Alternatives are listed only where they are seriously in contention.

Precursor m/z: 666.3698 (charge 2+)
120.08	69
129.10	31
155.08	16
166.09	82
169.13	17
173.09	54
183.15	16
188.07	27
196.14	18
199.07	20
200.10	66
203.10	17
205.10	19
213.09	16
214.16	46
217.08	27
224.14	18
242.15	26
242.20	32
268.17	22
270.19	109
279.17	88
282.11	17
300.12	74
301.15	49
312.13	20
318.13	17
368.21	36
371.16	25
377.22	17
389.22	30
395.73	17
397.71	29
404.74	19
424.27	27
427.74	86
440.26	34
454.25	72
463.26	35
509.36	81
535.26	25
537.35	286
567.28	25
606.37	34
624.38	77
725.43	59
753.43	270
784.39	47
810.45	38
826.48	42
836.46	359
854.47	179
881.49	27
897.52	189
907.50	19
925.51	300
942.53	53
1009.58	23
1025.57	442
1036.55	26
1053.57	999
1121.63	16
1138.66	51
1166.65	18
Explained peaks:
- immonium F, 120.08
- int(PG), 155.08
- y_1, 166.09
- int(TA), 173.09
- int(SE-H2O), 199.07
- int(AQ), 200.10
- int(QI-CO), 214.16
- int(SE), 217.08
- int(QI), 242.15
- a_2, 242.20
- int(LPG), 268.17
- b_2, 270.19
- y_2, 279.17
- int(SET-H2O), 300.12
- int(TAQ), 301.15
- int(SET), 318.13
- b_7-H2O++, 368.21
- b_7++, 377.22
- y_3-H2O, 389.22
- b_4, 424.27
- b_8++, 427.74
- b_9-H2O++, 454.25
- b_9++, 463.26
- a_5, 509.36
- b_5, 537.35
- b_6-H2O, 606.37
- b_6, 624.38
- a_7, 725.43
- b_7, 753.43
- a_8, 826.48
- b_8-H2O, 836.46
- b_8, 854.47
- a_9, 897.52
- b_9-H2O, 907.50
- b_9, 925.51
- a_10, 1025.57
- b_10-NH3, 1036.55
- b_10, 1053.57
- a_11, 1138.66
- b_11, 1166.65
Match: RLPGISETAQIF
Reliability: 0.99
Theoretical neutral mass: 1330.7245 Da
Share of listed intensity explained: 88%
Backbone bonds with an ion: 9 of 11
Source protein: Succinate dehydrogenase [ubiquinone] flavoprotein subunit, mitochondrial (sdha-2, O44954)
Location: 353-364
Organism: Caenorhabditis elegans
Neutral mass: 1330.725 Da

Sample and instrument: The specimen is from Caenorhabditis elegans. The peptides result from digestion with chymotrypsin.